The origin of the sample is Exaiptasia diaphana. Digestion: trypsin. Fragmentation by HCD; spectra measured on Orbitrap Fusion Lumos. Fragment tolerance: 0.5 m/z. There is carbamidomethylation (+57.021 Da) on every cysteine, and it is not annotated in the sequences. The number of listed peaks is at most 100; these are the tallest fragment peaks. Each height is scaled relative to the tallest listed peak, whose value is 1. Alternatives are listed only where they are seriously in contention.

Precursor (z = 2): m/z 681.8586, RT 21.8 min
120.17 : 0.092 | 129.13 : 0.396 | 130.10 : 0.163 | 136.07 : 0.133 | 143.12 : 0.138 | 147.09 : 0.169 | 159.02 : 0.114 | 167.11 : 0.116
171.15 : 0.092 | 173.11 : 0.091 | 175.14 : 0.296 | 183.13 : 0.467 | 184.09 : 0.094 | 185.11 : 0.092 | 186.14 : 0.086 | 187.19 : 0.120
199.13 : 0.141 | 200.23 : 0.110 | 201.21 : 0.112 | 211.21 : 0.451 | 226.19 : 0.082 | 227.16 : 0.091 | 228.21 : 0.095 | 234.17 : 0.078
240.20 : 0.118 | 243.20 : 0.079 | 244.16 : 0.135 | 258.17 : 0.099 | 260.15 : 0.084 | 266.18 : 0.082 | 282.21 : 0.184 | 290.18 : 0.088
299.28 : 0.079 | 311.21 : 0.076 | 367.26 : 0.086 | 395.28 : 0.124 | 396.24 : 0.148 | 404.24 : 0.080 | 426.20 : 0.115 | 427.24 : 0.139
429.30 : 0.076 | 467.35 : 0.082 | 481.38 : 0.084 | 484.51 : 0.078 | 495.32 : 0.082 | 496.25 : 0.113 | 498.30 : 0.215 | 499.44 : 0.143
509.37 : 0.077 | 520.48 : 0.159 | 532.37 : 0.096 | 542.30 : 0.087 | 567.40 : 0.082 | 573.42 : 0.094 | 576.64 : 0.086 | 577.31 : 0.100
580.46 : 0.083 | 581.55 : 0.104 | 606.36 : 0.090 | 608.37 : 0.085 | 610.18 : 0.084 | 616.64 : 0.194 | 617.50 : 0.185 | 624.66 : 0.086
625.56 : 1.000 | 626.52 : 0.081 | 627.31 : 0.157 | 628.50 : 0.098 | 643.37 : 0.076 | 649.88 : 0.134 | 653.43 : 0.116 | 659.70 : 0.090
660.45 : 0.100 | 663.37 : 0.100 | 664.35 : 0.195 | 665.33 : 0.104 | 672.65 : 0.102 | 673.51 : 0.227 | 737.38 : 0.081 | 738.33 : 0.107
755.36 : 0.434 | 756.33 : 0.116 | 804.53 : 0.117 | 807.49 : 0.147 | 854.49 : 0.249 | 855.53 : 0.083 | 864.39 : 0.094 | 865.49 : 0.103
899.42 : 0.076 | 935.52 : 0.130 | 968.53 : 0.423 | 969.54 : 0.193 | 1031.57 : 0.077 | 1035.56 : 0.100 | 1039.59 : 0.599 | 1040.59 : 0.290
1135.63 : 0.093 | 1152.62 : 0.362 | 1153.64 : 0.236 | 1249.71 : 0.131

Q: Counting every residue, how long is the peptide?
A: 12 residues long.

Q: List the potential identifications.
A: IPLANVQEAHDR
Assignment confidence: 0.99

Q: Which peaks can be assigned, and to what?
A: 175.14: y1, 290.18: y2, 427.24: y3, 498.30: y4, 627.31: y5, 755.36: y6, 854.49: y7, 968.53: y8, 1039.59: y9, 520.48: y9 2+, 1152.62: y10, 1249.71: y11, 625.56: y11 2+, 211.21: b2, 395.28: b4, 509.37: b5, 608.37: b6, 865.49: b8, 737.38: y6-H2O, 738.33: y6-NH3, 1135.63: y10-NH3, 183.13: a2, 367.26: a4, 481.38: a5, 756.33: y6 isotope, 855.53: y7 isotope, 969.54: y8 isotope, 1040.59: y9 isotope, 1153.64: y10 isotope

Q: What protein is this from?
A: Enoyl reductase (ER) domain-containing protein (A0A913XCW5), residues 328 to 339.